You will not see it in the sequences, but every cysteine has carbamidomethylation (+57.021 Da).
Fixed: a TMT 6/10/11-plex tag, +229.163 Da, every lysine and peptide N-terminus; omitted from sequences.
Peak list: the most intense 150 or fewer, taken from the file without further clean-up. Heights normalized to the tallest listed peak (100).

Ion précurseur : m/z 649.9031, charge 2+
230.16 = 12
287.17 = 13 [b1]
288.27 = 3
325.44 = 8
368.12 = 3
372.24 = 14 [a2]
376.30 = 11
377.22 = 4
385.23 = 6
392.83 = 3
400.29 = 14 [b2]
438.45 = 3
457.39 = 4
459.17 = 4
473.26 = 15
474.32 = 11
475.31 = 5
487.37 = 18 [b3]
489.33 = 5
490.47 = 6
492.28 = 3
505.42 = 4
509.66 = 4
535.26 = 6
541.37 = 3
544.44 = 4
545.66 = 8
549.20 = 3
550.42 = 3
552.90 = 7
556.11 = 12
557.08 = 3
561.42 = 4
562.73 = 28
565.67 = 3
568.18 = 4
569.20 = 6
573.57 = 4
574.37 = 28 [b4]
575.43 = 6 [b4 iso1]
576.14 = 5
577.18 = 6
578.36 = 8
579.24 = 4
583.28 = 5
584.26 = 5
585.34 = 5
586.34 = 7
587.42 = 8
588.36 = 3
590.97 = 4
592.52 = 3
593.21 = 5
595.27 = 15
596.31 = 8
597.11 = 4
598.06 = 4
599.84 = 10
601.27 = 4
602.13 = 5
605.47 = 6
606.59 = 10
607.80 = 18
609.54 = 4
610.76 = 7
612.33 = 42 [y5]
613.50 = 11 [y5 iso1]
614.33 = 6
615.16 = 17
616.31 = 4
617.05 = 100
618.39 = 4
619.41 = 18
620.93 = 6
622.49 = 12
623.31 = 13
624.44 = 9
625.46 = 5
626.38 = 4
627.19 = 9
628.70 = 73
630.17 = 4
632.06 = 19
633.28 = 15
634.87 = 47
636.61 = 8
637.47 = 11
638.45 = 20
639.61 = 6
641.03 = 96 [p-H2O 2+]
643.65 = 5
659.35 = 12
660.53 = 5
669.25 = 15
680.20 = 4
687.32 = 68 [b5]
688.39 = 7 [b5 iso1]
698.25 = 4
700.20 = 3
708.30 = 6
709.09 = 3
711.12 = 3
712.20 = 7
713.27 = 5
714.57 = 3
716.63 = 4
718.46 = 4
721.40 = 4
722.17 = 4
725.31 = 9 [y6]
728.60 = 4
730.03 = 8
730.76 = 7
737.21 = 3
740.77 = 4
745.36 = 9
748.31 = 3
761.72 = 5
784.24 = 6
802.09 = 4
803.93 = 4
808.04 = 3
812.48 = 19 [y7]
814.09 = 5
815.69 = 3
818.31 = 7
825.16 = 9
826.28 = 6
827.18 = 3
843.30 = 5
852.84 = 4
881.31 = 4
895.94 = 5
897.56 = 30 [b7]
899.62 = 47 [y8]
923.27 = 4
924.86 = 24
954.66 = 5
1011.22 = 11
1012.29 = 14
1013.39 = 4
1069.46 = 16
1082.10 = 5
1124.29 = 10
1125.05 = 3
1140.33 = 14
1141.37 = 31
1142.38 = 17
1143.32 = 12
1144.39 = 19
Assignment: GISSIPINLR (very high, 99%)
Formula: C55[13C]4H104N15[15N]O16
Precursor mass error: -0.3 ppm
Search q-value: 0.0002
Source protein: Dynamin-3 (DNM3, Q9UQ16)
Species: Homo sapiens
Residues whose order the peaks leave open: P6-I7, N8-R10

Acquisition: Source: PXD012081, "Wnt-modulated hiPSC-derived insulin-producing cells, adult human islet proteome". Species: Homo sapiens. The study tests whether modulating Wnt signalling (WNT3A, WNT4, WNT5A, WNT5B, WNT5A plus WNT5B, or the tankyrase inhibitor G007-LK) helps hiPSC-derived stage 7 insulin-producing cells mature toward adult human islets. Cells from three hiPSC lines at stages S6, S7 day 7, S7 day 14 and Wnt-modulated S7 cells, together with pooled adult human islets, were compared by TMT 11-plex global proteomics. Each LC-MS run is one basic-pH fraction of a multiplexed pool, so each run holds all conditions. Sample conditions: run type: fraction series; material: hiPSC-derived pancreatic endocrine cells and adult pancreatic islets (mixed in TMT pool); extract: basic pH reversed-phase peptide fraction. Protease used: trypsin. Fragmentation: CID; instrument: Orbitrap Fusion. Expect fragment mass errors of up to 0.5 m/z.